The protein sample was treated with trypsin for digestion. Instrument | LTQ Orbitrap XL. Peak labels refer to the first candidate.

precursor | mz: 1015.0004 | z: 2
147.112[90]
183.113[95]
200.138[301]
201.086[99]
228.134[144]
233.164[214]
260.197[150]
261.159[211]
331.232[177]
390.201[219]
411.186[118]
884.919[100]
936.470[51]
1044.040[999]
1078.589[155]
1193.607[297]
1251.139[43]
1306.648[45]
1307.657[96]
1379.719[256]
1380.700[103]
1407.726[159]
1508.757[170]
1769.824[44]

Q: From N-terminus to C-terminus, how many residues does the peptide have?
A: It contains 17 residues.

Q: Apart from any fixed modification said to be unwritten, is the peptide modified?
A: Nope.

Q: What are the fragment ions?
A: 147.112 = y1 | 260.197 = y2 | 331.232 = y3 | 1078.589 = y9 | 1193.607 = y10 | 1379.719 = y12 | 1508.757 = y13 | 884.919 = y15++ | 261.159 = b2 | 390.201 = b3 | 1769.824 = b15 | 233.164 = a2

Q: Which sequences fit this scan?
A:
1) LFEMESVDLEFRSDALK | almost certain, 99%

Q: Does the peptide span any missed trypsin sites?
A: 1 missed, following R12.

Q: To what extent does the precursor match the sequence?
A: Using the theoretical m/z of 1015.0010, one obtains an error of -0.6 ppm.